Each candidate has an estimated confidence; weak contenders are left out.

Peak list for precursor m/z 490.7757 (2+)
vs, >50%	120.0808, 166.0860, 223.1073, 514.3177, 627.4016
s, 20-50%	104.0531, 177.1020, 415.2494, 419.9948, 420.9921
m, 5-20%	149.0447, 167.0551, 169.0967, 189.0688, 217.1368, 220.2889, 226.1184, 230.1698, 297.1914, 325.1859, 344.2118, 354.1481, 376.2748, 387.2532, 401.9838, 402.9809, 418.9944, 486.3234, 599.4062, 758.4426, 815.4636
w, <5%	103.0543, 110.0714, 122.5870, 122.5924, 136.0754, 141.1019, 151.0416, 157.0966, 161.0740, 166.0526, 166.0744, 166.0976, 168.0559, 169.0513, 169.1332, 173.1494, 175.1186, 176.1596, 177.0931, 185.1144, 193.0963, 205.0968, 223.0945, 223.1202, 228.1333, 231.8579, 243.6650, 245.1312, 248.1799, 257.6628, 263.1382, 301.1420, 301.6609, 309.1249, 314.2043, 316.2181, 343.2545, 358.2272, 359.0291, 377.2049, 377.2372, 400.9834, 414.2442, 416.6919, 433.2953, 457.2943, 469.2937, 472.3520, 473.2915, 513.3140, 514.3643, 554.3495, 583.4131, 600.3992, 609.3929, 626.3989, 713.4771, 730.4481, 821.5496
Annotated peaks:
166.0860 y(1)+ +F
223.1073 y(2)+ +G
354.1481 y(3)+ +M
344.2118 b(1)+ +(tmt)-N
415.2494 b(2)+ +A
514.3177 b(3)+ +V
627.4016 b(4)+ +L
758.4426 b(5)+ +M
815.4636 b(6)+ +G
205.0968 y(2)-H2O+
609.3929 b(4)-H2O+
316.2181 a(1)+
387.2532 a(2)+
486.3234 a(3)+
599.4062 a(4)+
730.4481 a(5)+
161.0740 internal-MG-CO
189.0688 internal-MG
217.1368 internal-LM-CO
245.1312 internal-LM
104.0531 imm. M
120.0808 imm. F
230.1698 whole tag
Best match: (tmt)-NAVLMGF
Reliability: confident, 98%
Cleavages seen: 6 of 6 | Protein: Alpha/beta hydrolase (E8L03_09060, A0ABX6NHH8) | Taxon: Oceanidesulfovibrio marinus | Measured neutral mass: 979.537 Da | Peptide ends: one end was not made by the enzyme

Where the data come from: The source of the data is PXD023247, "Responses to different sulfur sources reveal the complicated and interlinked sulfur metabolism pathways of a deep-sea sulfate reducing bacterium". Sample organism: Oceanidesulfovibrio marinus. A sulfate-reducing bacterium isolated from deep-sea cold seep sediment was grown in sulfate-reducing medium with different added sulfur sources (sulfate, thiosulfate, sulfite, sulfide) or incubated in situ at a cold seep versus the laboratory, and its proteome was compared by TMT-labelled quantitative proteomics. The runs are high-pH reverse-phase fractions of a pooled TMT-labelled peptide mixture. The sample: run type: fraction series; strain: CS1; material: cells. Digestion enzyme: trypsin. The instrument was Q Exactive Plus, and the fragmentation method was HCD.